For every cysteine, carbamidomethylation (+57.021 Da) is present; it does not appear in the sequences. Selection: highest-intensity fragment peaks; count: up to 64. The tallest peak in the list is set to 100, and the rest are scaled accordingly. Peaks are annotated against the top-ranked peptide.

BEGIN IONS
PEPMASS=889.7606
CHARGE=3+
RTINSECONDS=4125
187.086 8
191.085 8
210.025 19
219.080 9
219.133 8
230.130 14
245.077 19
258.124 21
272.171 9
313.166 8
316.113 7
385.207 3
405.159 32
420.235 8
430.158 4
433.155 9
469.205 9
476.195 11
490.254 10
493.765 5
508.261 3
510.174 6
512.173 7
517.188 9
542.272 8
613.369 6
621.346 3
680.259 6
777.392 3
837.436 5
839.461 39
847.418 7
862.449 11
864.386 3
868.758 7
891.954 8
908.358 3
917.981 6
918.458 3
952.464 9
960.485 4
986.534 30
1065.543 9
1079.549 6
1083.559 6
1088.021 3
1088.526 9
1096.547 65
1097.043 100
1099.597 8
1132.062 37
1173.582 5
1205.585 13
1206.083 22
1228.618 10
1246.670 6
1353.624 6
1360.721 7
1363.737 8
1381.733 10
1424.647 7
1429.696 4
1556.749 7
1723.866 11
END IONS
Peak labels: y2 +PR = 272.171, y5 +EVL = 613.369, y7 +PE = 839.461, y7^2 = 420.235, y8 +F = 986.534, y8^2 = 493.765, y9 +I = 1099.597, y10 +F = 1246.670, y11 +N = 1360.721, y14 +PHE = 1723.866, y14^2 = 862.449, y18^2 = 1096.547, y19^2 +A = 1132.062, y20^2 +M(ox) = 1205.585, b2 +AW = 258.124, b3 +M(ox) = 405.159, b4 +A = 476.195, y18-NH3^2 = 1088.021, y20-CH4SO^2 = 1173.582, a2 = 230.130, int. M(ox)A-CO = 191.085, int. M(ox)A = 219.080, int. PQDQ = 469.205, y18^2 13C = 1097.043, y20^2 13C = 1206.083
Sequence: AWM(ox)APQDQPHENFIFPEEVLPR
Match confidence: 0.99
Mods: oxidation on M3
Chemical formula: C122H175N31O35S
Matched intensity: 64%
Protein match: Photosystem II D2 protein (psbD, P09192)
Protein positions: 327-348
Measured neutral mass: 2666.260 Da
Order not fixed by the main ion series: A1-W2, P5-Q8, P9-E11, P16-E17, E18-L20, P21-R22

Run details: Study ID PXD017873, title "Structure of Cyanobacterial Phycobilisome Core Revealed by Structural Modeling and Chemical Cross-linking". The origin of the sample is Synechocystis sp. PCC 6803 substr. GT-S. The sample: treatment: BS3 chemical cross-linking. Digestion of the proteins employed trypsin. Which instrument? Q Exactive HF.